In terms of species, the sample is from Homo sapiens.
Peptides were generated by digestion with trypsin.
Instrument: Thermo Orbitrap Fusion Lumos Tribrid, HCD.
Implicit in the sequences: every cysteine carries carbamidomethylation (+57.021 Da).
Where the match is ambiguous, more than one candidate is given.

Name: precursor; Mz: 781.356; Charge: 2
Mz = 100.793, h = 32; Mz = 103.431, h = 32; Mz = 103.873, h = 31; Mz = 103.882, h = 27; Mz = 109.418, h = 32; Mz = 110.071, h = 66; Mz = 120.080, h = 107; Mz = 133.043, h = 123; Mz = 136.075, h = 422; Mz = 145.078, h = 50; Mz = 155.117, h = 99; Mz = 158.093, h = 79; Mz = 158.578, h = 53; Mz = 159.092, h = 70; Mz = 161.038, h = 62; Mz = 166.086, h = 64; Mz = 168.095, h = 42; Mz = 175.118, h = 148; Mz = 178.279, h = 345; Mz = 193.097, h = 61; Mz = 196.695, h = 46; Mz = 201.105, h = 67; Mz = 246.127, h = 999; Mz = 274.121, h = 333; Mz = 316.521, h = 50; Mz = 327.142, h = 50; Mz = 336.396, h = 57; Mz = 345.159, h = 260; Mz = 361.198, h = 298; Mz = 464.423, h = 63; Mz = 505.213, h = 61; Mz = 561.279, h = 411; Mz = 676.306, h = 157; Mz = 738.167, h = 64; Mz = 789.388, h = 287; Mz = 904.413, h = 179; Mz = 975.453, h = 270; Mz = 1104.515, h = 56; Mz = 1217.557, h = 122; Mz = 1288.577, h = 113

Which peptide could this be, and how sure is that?
CLANQADLDAEWR
Match probability: 99%

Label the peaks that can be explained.
246.127 (a2) | 561.279 (y4) | 274.121 (b2) | 361.198 (y2) | 789.388 (y6) | 975.453 (y8) | 345.159 (b3) | 904.413 (y7) | 676.306 (y5) | 175.118 (y1) | 133.043 (a1) | 1217.557 (y10) | 1288.577 (y11) | 158.093 (y1-NH3) | 159.092 (Imm-W)

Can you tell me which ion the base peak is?
The identity of the m/z 246.127 peak is a2: the first 2 residues (CL), charge 1+, minus CO.

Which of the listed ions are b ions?
b2 and b3.

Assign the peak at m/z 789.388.
Ion: y6. m/z: 789.388. Corresponds to the last 6 residues (LDAEWR), charge 1+.

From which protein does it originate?
Glypican-1 (GPC1, P35052), residues 279 to 291.